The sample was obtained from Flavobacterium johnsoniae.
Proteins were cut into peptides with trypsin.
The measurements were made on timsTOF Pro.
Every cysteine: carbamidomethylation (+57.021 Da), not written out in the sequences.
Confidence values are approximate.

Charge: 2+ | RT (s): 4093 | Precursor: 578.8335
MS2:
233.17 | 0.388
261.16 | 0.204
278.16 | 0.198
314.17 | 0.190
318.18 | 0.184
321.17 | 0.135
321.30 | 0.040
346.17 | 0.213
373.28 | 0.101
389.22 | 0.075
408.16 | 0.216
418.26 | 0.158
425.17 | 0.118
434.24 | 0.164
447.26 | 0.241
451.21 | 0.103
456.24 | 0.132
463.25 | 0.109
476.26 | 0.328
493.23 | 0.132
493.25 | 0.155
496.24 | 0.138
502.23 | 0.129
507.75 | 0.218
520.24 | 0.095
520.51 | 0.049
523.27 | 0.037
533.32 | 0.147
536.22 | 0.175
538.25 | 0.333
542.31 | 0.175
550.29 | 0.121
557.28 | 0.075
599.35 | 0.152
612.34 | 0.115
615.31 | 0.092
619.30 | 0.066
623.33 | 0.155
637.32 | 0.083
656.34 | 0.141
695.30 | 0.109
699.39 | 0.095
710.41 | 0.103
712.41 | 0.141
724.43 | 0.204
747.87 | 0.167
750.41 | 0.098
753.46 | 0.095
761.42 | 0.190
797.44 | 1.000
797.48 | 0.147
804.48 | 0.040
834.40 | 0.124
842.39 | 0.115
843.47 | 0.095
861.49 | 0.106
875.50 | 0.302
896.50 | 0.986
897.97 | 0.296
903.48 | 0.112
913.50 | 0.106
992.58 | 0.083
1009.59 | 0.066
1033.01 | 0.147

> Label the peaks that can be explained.
a2	233.17
b2	261.16
y3	373.28
b4	447.26
int SSYL	451.21
y6	710.41
y7	797.44
y8	896.50
y9	1009.59

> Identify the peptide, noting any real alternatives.
FIVSSSYLLK [99%]

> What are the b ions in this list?
b2 and b4.